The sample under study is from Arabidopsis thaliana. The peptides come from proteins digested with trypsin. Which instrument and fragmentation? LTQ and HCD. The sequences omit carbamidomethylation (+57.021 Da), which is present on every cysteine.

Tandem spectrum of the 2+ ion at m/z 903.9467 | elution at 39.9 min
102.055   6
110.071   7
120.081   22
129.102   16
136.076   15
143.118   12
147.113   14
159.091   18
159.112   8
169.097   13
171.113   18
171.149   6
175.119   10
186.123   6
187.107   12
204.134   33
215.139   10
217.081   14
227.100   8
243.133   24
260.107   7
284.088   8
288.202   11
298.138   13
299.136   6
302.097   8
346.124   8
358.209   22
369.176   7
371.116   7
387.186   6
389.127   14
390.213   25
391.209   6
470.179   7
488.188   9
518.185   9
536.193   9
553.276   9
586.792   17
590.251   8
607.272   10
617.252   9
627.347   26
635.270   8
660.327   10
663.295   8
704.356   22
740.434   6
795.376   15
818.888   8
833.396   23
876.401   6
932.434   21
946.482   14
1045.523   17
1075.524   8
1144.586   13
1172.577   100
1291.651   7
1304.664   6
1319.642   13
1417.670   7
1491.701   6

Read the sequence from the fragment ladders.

The precursor has m/z 903.9467 and charge 2+, which gives a neutral mass of 1805.879 Da.

y series (read from the C-terminus; start 19.018, water plus a proton):
y1 147.113: +128.095 = K
y2 204.134: +57.021 = G
y3 390.213: +186.079 = W
y4 553.276: +163.063 = Y
y6 795.376: +242.100 = tentatively N + Q, order unknown
y7 932.434: +137.058 = H
y8 1045.523: +113.089 = L/I
y9 1144.586: +99.063 = V
y10 1291.651: +147.065 = F
Last y ion to whole peptide (MH+): 515.24 = an unread stretch

Here is the b series, read from the N-terminus and starting from a proton (1.007):
b2 171.113: +170.106 = tentatively A + V, or G + L/I, order unknown
b4 387.186: +216.073 = tentatively D + T, or E + S, order unknown
b6 663.295: +276.109 = tentatively E + F, order unknown
b? 1417.670: +754.375 = an unread stretch
Gap between the last b ion and the whole peptide (MH+, less water): 371.21 = an unread stretch

Across the two ladders, b 387.186 to the complement of y 1291.651: 129.06 = E

That gives <170.106><216.073>EFVLH<242.100>YWGK; these steps do not settle the rest. Leu and Ile weigh the same, so both are written L.

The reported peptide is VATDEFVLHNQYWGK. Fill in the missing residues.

VA accounts for the 170.106 gap (calc. 170.106).
TD accounts for the 216.073 gap (calc. 216.075).
NQ accounts for the 242.100 gap (calc. 242.102).
The peptide's calculated mass is 1805.874 Da.

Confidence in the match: 99%
Identified fragments: {"immonium E": 102.055, "immonium H": 110.071, "immonium F": 120.081, "y1-H2O": 129.102, "immonium Y": 136.076, "a2": 143.118, "y1": 147.113, "immonium W": 159.091, "b2": 171.113, "y2-H2O": 186.123, "y2-NH3": 187.107, "y2": 204.134, "internal TDE": 346.124, "b4-H2O": 369.176, "b4": 387.186, "y3": 390.213, "y4": 553.276, "b6": 663.295, "y6": 795.376, "y13 2+": 818.888, "y7": 932.434, "y8": 1045.523, "y9": 1144.586, "y10": 1291.651, "b12": 1417.670}